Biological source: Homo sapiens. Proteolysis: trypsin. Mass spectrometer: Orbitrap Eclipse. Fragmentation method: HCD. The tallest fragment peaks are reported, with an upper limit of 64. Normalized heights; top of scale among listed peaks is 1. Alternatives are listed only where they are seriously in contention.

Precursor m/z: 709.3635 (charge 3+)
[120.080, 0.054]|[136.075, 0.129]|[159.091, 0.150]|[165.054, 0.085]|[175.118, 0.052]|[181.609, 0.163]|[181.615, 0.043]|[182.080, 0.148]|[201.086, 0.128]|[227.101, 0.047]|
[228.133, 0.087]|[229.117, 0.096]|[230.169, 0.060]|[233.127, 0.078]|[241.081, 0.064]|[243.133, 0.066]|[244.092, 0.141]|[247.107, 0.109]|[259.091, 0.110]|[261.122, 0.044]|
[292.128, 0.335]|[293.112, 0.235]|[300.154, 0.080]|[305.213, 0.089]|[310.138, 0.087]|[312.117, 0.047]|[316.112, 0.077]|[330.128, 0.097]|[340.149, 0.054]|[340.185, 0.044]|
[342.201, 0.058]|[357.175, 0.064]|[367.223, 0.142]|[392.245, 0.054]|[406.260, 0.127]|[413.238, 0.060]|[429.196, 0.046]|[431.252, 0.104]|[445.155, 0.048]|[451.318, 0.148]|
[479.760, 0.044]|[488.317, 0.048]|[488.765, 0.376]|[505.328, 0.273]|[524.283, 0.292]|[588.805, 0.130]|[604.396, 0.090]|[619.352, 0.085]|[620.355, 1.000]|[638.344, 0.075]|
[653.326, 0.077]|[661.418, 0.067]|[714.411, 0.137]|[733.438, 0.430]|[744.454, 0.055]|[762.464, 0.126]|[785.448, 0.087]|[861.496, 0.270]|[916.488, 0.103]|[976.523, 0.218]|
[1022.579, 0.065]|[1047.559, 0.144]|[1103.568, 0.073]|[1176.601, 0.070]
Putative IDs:
  [+304.2071]-TVDLQDAEEAVELVQY	99%
Precursor mass error: -3.0 ppm
Bond coverage: 10 of 15
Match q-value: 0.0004
Species: Homo sapiens
Precursor neutral mass: 2125.069 Da
Peptide ends: one end was not made by the enzyme
Stretches of unproven order: E9-V14
Peak assignments:
136.08 → immonium Y
182.08 → y1
292.13 → y2-H2O
293.11 → y2-NH3
300.15 → EAV internal
305.21 → tag ion
310.14 → y2
312.12 → AEE-H2O internal
316.11 → DAE internal
330.13 → AEE internal
342.20 → VEL internal
357.18 → DLQ internal
406.26 → b1
413.24 → AVEL internal
429.20 → EEAV internal
445.16 → DAEE internal
505.33 → b2
620.36 → b3
733.44 → b4
861.50 → b5
976.52 → b6
1047.56 → b7
1176.60 → b8